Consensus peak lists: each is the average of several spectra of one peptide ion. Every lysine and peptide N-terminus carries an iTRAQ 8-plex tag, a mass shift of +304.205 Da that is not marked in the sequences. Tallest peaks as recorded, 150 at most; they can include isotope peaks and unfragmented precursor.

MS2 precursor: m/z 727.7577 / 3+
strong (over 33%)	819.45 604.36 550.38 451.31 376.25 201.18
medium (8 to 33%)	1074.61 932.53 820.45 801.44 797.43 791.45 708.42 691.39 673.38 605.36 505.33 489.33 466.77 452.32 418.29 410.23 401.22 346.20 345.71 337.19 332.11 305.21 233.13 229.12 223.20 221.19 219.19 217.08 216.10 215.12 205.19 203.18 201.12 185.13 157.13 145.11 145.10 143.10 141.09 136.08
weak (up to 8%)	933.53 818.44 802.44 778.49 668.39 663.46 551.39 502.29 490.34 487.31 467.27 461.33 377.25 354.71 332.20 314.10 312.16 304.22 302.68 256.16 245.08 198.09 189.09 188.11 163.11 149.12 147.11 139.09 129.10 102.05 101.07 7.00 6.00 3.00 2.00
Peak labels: 451.31 -> y(1) +K | 550.38 -> y(2) +V | 663.46 -> y(3) +I | 778.49 -> y(4) +D | 376.25 -> b(1) +A | 489.33 -> b(2) +L | 604.36 -> b(3) +D | 691.39 -> b(4) +S | 819.45 -> b(5) +Q | 932.53 -> b(6) +I | 1074.61 -> b(8) +AA | 673.38 -> b(4)-H2O | 801.44 -> b(5)-H2O | 461.33 -> a(2) | 791.45 -> a(5) | 157.13 -> int IA-CO | 185.13 -> int IA | 189.09 -> int SE-CO | 198.09 -> int SQ-H2O | 201.12 -> int LS | 216.10 -> int SQ | 217.08 -> int SE | 229.12 -> int LD | 245.08 -> int ED | 256.16 -> int IAA | 314.10 -> int SED-H2O | 332.11 -> int SED | 101.07 -> immonium Q | 102.05 -> immonium E | 305.21 -> whole tag | 377.25 -> b(1) iso1 | 452.32 -> y(1) iso1 | 490.34 -> b(2) iso1 | 551.39 -> y(2) iso1 | 605.36 -> b(3) iso1 | 802.44 -> b(5)-H2O iso1 | 820.45 -> b(5) iso1 | 933.53 -> b(6) iso1
Leading candidate: ALDSQIAALSEDIVK (confident)
Mods: only the fixed ones; Theoretical neutral mass: 2180.2514 Da; Explained intensity: 61%; Bond coverage: 11 of 14

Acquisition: The sample derives from Arabidopsis thaliana. Acquired with HCD fragmentation.